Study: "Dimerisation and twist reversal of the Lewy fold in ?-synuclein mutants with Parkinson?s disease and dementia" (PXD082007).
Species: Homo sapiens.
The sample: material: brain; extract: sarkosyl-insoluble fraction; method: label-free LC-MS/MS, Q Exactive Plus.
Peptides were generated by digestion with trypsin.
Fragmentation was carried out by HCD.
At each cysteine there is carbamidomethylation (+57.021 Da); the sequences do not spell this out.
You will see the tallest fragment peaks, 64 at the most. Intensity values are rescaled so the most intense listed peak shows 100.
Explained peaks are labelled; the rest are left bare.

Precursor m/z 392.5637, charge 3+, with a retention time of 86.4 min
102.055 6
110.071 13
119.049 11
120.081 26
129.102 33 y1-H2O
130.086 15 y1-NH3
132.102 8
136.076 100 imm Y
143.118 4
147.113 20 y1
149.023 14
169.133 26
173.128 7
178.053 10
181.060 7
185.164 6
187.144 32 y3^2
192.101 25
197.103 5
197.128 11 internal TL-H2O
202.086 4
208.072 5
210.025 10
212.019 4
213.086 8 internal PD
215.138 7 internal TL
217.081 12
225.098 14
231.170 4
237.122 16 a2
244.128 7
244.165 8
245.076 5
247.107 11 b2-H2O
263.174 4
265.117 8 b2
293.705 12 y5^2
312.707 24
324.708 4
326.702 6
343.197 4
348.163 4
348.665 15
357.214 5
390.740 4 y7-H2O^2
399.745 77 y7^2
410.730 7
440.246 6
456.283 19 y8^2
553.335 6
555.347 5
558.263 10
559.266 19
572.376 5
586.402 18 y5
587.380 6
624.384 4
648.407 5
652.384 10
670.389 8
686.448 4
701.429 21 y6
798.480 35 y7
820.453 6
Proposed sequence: YTLPDGRIIK (0.99)
Molecular formula: C54H90N14O15 | Backbone bonds with an ion: 6 of 9 | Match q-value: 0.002 | Protein: Actin-related protein 2 (ACTR2, P61160) | Position in protein: 244-253 | Cleavage: one end was not made by the enzyme | Order not fixed by the main ion series: Y1-T2, G6-R7